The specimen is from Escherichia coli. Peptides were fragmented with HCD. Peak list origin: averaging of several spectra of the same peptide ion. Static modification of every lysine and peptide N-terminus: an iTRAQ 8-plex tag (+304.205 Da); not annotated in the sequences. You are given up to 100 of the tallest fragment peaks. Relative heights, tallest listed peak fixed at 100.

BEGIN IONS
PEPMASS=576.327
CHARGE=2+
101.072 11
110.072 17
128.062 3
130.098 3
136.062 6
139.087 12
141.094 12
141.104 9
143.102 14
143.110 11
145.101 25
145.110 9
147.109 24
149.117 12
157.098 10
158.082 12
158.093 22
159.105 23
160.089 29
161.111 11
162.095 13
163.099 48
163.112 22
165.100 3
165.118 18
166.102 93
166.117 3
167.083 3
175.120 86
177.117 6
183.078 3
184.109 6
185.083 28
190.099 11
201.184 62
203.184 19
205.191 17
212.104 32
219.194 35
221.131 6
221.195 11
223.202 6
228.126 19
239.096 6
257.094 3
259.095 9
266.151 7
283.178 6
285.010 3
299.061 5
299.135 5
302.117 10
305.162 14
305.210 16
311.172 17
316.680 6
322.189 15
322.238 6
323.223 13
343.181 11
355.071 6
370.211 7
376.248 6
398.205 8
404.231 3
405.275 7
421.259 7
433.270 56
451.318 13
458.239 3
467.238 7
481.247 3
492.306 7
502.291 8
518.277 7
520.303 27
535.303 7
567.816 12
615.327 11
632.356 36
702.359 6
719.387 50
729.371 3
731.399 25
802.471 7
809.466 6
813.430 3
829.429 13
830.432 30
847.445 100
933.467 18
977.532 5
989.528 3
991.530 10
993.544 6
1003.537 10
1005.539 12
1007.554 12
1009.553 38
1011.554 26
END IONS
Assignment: QSPNVFR - 99%
Modified residues: only the fixed ones
Theoretical neutral mass: 1150.6402 Da
Intensity explained: 30%
Bond coverage: 6 of 6
Source protein: Tryptophan synthase beta chain (trpB, P0A879)
Residues: 142-148
Protein's organism: Escherichia coli
Order not fixed by the main ion series: none
Peak assignments: 101.072 [imm Q], 158.093 [y1-NH3+], 175.120 [y1+], 299.135 [internal SPN], 305.162 [y2-NH3+], 305.210 [intact tag], 311.172 [internal PNV], 316.680 [y5++], 322.189 [y2+], 398.205 [internal SPNV], 404.231 [y3-NH3+], 405.275 [a1+], 421.259 [y3+], 433.270 [b1+], 458.239 [internal PNVF], 492.306 [a2+], 502.291 [b2-H2O+], 518.277 [y4-NH3+], 520.303 [b2+], 535.303 [y4+], 567.816 [p-NH3++], 615.327 [y5-NH3+], 632.356 [y5+], 702.359 [y6-NH3+], 719.387 [y6+], 731.399 [b4+], 813.430 [b5-NH3+], 977.532 [b6+]